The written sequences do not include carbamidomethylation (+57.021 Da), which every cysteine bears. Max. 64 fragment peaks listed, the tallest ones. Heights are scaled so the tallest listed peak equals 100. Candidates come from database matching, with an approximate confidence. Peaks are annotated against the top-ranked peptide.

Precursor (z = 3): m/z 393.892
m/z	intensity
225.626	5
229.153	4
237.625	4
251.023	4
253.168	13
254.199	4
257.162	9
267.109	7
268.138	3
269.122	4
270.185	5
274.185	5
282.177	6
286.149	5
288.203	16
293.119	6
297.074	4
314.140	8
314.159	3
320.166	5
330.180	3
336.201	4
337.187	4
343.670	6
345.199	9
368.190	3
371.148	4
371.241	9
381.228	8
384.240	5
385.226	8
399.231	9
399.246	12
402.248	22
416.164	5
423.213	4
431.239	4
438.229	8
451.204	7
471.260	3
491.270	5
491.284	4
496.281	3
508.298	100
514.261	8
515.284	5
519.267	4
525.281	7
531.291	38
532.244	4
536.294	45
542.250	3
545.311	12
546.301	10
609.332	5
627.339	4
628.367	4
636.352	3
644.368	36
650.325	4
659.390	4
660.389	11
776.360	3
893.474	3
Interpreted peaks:
y2 274.185
y3 402.248
y4 531.291
y5 644.368
b3 399.231
b4 536.294
y2-NH3 257.162
y3-NH3 385.226
y4-NH3 514.261
y5-NH3 627.339
y8-NH3++ 525.281
b2-NH3 253.168
b3-H2O 381.228
b4-NH3 519.267
a3 371.241
a4 508.298
Best hit: LREHLEQVR [99%]
Modified residues: none | Molecular formula: C50H86N18O15 | Calculated mass: 1178.6520 Da | Bonds covered: 5 of 8 | Measured neutral mass: 1178.654 Da | Order not fixed by the main ion series: L1-E3, V8-R9

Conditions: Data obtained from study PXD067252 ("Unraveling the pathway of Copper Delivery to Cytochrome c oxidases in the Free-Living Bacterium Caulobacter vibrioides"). The sample was prepared from Caulobacter vibrioides NA1000. Experimental condition: strain: NA1000; material: whole cells. The digest was prepared with trypsin. Which instrument? timsTOF Pro.